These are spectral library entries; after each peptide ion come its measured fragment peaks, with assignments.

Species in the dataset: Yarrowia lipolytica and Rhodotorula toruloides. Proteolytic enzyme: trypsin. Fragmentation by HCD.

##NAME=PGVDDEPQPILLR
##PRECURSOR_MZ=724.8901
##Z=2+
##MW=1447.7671
# Mass  Relative  assignment
120.080  5
120.480  2
129.111  2
132.735  2
136.074  8
149.543  2
151.318  3
155.080  20  b2
175.117  9  y1
178.320  13
186.086  9
203.101  11
217.135  4
219.079  4
219.149  6
222.338  3
245.130  5
254.148  11  b3
256.092  5
262.121  3
288.202  3  y2
290.001  3
299.171  7
348.117  8
358.213  11
369.176  28  b4
374.435  3
387.131  4
401.285  4  y3
419.157  6
438.197  7
466.193  11  b5-18
484.202  23  b5
488.176  10
494.288  8
506.190  5
522.282  6
566.984  3
575.782  5
595.236  5  b6-18
600.815  4
601.310  8
606.500  3
611.422  19  y5
613.246  17  b6
706.382  4
715.882  12  precursor-18^2
739.479  7  y6
744.361  4
836.535  100  y7
838.350  7  b8
922.462  11
965.575  35  y8
1030.514  3
1048.495  5  b10
1080.606  26  y9
1087.529  6
1088.536  10
1150.556  18
1161.581  5  b11
1195.631  30  y10
1274.665  6  b12
1294.703  6  y11
1351.722  18  y12
Assignment confidence: 0.99

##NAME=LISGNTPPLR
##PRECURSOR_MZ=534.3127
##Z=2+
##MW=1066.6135
# Mass  Relative  assignment
175.118  2  y1
199.180  48  a2
201.123  1  int IS
227.175  14  b2
259.103  1  int SGN
314.207  2  b3
340.198  1  y6-18^2
360.151  2  int SGNT
385.256  2  y3
412.224  4  y8-18^2
412.718  2  y8-17^2
465.282  2  y4-17
468.766  2  y9-18^2
477.772  1  y9^2
482.308  20  y4
482.764  1
525.308  5  precursor-18^2
583.356  6  y5
586.318  1  b6
697.398  4  y6
754.419  12  y7
797.425  1
823.440  5  y8-18
824.425  4  y8-17
841.450  100  y8
954.533  4  y9
Assignment confidence: 0.99